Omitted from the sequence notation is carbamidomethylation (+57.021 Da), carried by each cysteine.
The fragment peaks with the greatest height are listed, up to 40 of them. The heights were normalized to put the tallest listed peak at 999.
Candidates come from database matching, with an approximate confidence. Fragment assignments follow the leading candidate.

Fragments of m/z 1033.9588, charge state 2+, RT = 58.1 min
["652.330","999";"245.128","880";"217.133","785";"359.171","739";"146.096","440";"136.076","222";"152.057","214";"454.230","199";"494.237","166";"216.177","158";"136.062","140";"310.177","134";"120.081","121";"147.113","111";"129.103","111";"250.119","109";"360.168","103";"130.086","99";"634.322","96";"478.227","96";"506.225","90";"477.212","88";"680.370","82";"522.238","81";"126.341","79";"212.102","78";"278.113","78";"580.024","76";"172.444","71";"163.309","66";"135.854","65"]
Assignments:
147.113: y1 +K
310.177: y2 +Y
454.230: y4 +GS
652.330: y6 +PT
245.128: b2 +(+26)-FA
359.171: b3 +N
522.238: b4 +Y
129.103: y1-H2O
130.086: y1-NH3
634.322: y6-H2O
146.096: a1
217.133: a2
494.237: a4
250.119: internal NY-CO
278.113: internal NY
506.225: internal PTGSY
120.081: imm. F
136.076: imm. Y
Hits:
1) (+26)-FANYGDGTSGTNGFPTGSYK, 0.40
2) something unlisted, 0.60

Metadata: Peptides were generated by digestion with trypsin. Mass spectrometer: Q Exactive HF.